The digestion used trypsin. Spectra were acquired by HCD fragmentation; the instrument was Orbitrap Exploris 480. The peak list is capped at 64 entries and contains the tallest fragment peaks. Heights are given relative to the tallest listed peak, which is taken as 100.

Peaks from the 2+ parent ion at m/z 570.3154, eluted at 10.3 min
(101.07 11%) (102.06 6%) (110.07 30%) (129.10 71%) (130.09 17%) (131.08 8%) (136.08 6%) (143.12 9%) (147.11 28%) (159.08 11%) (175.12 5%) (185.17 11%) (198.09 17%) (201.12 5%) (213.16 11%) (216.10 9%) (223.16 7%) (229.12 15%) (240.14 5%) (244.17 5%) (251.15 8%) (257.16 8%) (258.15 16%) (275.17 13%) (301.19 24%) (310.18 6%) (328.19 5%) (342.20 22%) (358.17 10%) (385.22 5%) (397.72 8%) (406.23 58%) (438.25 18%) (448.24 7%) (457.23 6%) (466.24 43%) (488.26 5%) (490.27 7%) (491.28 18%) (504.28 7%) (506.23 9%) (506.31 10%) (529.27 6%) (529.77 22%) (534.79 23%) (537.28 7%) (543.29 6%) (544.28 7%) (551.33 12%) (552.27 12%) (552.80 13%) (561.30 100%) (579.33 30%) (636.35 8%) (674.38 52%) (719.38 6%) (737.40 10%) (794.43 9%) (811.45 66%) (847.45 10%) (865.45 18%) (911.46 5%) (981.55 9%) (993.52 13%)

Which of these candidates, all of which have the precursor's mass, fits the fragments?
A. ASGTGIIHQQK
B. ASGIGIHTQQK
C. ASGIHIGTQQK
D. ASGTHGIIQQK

C = ASGIHIGTQQK.

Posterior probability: 99%
Explained peaks:
- 147.11: y1
- 275.17: y2
- 504.28: y4
- 561.30: y5
- 674.38: y6
- 811.45: y7
- 406.23: y7++
- 981.55: y9
- 491.28: y9++
- 534.79: y10++
- 159.08: b2
- 216.10: b3
- 466.24: b5
- 579.33: b6
- 636.35: b7
- 737.40: b8
- 865.45: b9
- 993.52: b10
- 129.10: y1-H2O
- 130.09: y1-NH3
- 257.16: y2-H2O
- 258.15: y2-NH3
- 385.22: y3-H2O
- 543.29: y5-H2O
- 397.72: y7-NH3++
- 198.09: b3-H2O
- 448.24: b5-H2O
- 719.38: b8-H2O
- 847.45: b9-H2O
- 131.08: a2
- 438.25: a5
- 551.33: a6
- 223.16: internal IH-CO
- 251.15: internal IH
- 101.07: immonium Q
- 110.07: immonium H